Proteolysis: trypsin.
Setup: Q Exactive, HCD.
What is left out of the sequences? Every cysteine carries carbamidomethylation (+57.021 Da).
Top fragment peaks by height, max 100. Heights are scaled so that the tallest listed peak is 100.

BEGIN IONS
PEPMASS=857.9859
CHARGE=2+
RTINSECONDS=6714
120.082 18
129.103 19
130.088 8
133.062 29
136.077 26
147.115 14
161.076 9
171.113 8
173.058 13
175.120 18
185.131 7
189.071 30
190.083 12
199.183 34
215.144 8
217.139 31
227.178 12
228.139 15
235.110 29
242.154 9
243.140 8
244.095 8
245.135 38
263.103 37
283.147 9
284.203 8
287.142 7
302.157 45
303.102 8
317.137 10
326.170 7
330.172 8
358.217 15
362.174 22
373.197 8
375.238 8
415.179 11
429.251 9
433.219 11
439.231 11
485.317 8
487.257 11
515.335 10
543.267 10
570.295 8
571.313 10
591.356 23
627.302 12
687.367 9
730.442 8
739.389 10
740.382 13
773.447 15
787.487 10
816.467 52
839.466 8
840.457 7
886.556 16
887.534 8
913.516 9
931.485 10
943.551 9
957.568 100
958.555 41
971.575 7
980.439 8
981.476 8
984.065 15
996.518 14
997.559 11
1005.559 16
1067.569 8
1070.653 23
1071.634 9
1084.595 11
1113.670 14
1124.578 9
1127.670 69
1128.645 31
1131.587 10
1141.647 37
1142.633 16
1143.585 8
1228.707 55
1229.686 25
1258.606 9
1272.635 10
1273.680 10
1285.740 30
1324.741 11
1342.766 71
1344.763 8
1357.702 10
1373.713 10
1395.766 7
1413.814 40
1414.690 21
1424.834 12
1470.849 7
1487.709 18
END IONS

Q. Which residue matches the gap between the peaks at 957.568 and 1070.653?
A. Subtraction gives 113.085, which matches the residue mass of leucine or isoleucine (L/I) (113.084).

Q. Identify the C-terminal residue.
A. R = arginine.

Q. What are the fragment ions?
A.
175.120 → y1
515.335 → y4
957.568 → y8
1070.653 → y9
1127.670 → y10
1228.707 → y11
1285.740 → y12
1342.766 → y13
1413.814 → y14
189.071 → b2
302.157 → b3
373.197 → b4
1324.741 → y13-H2O
627.302 → b8-H2O
740.382 → b9-H2O
161.076 → a2
242.154 → internal IAG

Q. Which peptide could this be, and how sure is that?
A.
1. GMIAGGTGITPMLQVIR [0.99]

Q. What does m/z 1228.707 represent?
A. m/z 1228.707: y11, the last 11 residues (TGITPMLQVIR), charge 1+.

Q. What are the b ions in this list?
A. b2, b3 and b4.

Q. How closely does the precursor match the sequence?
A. Calculated m/z 857.9708 implies an error of +17.6 ppm.